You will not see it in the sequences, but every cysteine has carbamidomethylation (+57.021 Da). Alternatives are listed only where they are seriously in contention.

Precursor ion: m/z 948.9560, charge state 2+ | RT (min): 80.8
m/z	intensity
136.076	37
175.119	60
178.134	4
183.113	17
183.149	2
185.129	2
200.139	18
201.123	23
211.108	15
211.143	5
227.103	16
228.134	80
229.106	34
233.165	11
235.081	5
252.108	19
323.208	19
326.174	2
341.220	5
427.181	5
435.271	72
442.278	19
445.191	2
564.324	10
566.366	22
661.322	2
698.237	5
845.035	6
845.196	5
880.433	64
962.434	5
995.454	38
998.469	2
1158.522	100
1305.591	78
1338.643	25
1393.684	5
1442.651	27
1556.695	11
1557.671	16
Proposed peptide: ININHFYDCLGDFIR
Match probability: 99%
Modified residues: only the fixed ones
Formula: C86H125N23O24S
Mass error: -0.7 ppm
Matched intensity: 72%
Bond coverage: 9 of 14
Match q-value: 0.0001
Neutral mass: 1895.897 Da
Order not fixed by the main ion series: I1-N2, C9-D12, F13-I14
Fragment ions:
136.076 immonium Y
175.119 y1
200.139 a2
211.108 b2-NH3
228.134 b2
252.108 internal-NH
323.208 b3-H2O
341.220 b3
435.271 y3
880.433 y7
995.454 y8
1158.522 y9
1305.591 y10
1442.651 y11
1556.695 y12

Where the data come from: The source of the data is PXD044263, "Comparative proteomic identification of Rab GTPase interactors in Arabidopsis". Species sampled: Arabidopsis thaliana. Sample conditions: strain: Col-0; material: roots; treatment: naphthyl acetic acid; dose: 5 µM; time: 3 days after treatment (17 days growth); medium: 0.3x Murashige and Skoog, 1% sucrose, liquid; extract: anti-GFP co-immunoprecipitation of crosslinked microsomes. The protease here was trypsin. Acquired on Q Exactive.